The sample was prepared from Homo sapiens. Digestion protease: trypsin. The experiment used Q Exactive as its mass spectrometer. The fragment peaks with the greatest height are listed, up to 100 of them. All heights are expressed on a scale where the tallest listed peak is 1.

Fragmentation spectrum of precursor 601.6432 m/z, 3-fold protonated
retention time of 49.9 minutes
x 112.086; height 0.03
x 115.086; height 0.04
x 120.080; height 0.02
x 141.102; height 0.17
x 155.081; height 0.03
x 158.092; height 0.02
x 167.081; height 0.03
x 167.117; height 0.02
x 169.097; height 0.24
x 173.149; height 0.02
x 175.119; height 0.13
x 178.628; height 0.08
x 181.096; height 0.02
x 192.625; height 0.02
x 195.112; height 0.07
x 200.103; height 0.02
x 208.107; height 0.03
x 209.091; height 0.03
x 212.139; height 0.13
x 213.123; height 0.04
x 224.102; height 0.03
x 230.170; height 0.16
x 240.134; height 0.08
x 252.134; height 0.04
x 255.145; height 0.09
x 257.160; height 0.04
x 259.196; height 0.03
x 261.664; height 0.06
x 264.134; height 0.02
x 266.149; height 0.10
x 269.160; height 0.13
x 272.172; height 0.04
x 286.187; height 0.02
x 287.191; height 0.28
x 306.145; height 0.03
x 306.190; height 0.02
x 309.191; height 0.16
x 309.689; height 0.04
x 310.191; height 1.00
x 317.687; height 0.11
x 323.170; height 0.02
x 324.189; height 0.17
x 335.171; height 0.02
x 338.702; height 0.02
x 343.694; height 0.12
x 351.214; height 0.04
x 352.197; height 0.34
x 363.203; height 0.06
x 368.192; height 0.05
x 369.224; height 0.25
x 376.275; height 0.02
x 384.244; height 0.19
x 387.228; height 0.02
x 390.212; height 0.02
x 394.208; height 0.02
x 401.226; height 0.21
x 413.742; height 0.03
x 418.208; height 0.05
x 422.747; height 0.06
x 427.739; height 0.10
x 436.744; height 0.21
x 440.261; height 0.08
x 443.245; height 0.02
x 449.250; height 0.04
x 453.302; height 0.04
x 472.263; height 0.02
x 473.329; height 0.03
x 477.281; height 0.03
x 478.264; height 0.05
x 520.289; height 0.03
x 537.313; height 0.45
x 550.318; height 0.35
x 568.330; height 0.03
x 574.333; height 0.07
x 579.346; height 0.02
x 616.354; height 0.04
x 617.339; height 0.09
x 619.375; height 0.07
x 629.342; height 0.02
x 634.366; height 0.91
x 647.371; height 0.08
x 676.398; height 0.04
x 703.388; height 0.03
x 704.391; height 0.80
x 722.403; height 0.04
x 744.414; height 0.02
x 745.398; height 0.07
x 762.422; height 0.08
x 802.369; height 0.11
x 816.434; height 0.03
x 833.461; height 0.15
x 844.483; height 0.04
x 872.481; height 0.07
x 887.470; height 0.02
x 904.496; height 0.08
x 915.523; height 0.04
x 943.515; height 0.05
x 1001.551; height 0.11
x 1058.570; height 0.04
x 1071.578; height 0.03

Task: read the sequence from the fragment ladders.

Neutral precursor mass: 1801.908 Da, from m/z 601.6432 at charge 3+.

Start at 19.018 (water plus a proton) and follow the y series from the C-terminus:
y1 175.119: +156.101 = R
y2 272.172: +97.053 = P
y3 369.224: +97.052 = P
y4 440.261: +71.037 = A
y5 537.313: +97.052 = P
y6 634.366: +97.053 = P
y7 762.422: +128.056 = Q
y8 833.461: +71.039 = A
y9 904.496: +71.035 = A
y10 1001.551: +97.055 = P
y11 1058.570: +57.019 = G
Between the last y ion and the whole peptide (MH+): 744.35 = a gap that this step does not resolve

Starting from a proton (1.007), the b series reads from the N-terminus:
b1 287.191: +286.184 = G with the terminal +229.16
b2 384.244: +97.053 = P
b? 802.369: +418.125 = a gap that this step does not resolve

From b 384.244, y 1058.570 and the neutral mass: 361.11 = a gap that this step does not resolve

That gives [TMT6plex]-GP<gap 361.11>GPAAQPPAPPR; these steps do not settle the rest.

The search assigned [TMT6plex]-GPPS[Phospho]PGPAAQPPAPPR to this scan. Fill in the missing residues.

361.11 = PS[Phospho]P (calculated 361.104)
Its calculated mass is 1801.908 Da, and the precursor gives 1801.908.

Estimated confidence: 99%
Ions assigned: y(1) +R (175.119); y(2) +P (272.172); y(3) +P (369.224); y(4) +A (440.261); y(5) +P (537.313); y(5)^2 (269.160); y(6) +P (634.366); y(6)^2 (317.687); y(7) +Q (762.422); y(8) +A (833.461); y(9) +A (904.496); y(10) +P (1001.551); y(11) +G (1058.570); b(1) +[TMT6plex]-G (287.191); b(2) +P (384.244); b(6) (802.369); y(1)-NH3 (158.092); y(2)-NH3 (255.145); y(3)-H2O (351.214); y(3)-NH3 (352.197); y(5)-NH3 (520.289); y(6)-NH3 (617.339); y(7)-NH3 (745.398); y(8)-NH3 (816.434); y(9)-NH3 (887.470); b(4)-H3PO4 (550.318); b(5)-H3PO4 (647.371); b(6)-H3PO4 (704.391); b(8)-H3PO4 (872.481); b(9)-H3PO4 (943.515); b(10)-H3PO4 (1071.578); a(1) (259.196); a(3) (453.302); PA-CO internal (141.102); PG internal (155.081); PP-CO internal (167.117); PA internal (169.097); PP internal (195.112); AQ internal (200.103); PAA internal (240.134); PGP internal (252.134); PPA internal (266.149); QPP internal (323.170); PPAP internal (363.203); PAAQ internal (368.192); AQPP internal (394.208); imm(R-NH3) (112.086); whole tag (230.170)